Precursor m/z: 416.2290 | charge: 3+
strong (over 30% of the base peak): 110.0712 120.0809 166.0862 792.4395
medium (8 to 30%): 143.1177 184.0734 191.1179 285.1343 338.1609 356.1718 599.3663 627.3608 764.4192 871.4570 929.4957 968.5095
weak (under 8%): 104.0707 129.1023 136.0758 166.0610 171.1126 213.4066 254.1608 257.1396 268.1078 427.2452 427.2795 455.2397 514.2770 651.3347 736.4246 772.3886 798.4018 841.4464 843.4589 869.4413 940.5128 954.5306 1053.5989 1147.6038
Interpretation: VAFHPRYPLF - confident, 99%
Modifications: none; Chemical formula: C63H87N15O12; Explained intensity: 78%; Bonds covered: 7 of 9; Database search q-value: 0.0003; Protein match: Ribosome biogenesis protein BOP1 (BOP1, Q14137); Position in protein: 669-678; Protein's organism: Homo sapiens; Measured neutral mass: 1245.665 Da
Ion assignments: 166.0862 = y1 | 792.4395 = y6 | 929.4957 = y7 | 1147.6038 = y9 | 171.1126 = b2 | 455.2397 = b4 | 871.4570 = b7 | 968.5095 = b8 | 143.1177 = a2 | 427.2452 = a4 | 843.4589 = a7 | 940.5128 = a8 | 254.1608 = PR internal | 257.1396 = FH-CO internal | 285.1343 = FH internal | 356.1718 = AFH internal | 514.2770 = PRYP internal | 627.3608 = PRYPL internal | 110.0712 = H immonium | 120.0809 = F immonium | 136.0758 = Y immonium

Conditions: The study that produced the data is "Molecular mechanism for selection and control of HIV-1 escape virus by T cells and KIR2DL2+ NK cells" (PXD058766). Species listed for the study: Homo sapiens and Human immunodeficiency virus 1. Recorded for this sample: strain: CD4.221-C*12:02; material: B lymphoblastoid cells; treatment: HIV-1 NL4-3 PolV472A infection; genotype: virus Pol V472A mutant; time: 3 days post infection; extract: HLA class I peptides (W6/32 immunoprecipitation); fraction: even fraction pool. No digest: the peptides were measured without adding a protease. Mass spectrometer: Q Exactive HF.